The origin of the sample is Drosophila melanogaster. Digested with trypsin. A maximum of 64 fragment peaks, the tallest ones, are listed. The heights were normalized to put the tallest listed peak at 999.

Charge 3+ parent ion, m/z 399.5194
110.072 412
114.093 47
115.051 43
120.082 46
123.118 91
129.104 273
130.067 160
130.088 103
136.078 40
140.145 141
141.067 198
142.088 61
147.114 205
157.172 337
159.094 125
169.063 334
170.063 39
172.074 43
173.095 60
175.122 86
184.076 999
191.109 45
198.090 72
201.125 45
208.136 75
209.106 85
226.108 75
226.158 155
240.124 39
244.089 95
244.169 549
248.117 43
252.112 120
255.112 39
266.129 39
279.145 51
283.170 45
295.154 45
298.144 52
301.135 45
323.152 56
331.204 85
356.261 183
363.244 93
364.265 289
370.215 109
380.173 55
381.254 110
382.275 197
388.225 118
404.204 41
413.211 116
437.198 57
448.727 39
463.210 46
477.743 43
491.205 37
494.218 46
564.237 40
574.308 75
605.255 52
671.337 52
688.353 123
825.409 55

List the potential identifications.
EGGGAHNWGSPK 0.99

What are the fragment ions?
- 110.072: immonium H
- 129.104: y1-H2O+
- 130.088: y1-NH3+
- 147.114: y1+
- 159.094: immonium W
- 169.063: b2-H2O+
- 172.074: internal-GGG
- 226.158: y2-H2O+
- 244.169: y2+
- 255.112: b6++
- 266.129: internal-GAH
- 279.145: y5-NH3++
- 323.152: internal-AHN
- 331.204: y3+
- 370.215: y4-H2O+
- 380.173: internal-GAHN
- 388.225: y4+
- 404.204: y7-H2O++
- 413.211: y7++
- 448.727: y8++
- 491.205: b6-H2O+
- 574.308: y5+
- 605.255: b7-H2O+
- 671.337: y6-NH3+
- 688.353: y6+
- 825.409: y7+

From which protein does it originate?
FI06040p (CG11844-RB, B5RIY3), residues 205 to 216; the same sequence is also encoded elsewhere (other genes: 1).

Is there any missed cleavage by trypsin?
No.

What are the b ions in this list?
b6.

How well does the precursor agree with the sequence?
Taking 399.5196 as the calculated m/z, the error equals -0.6 ppm.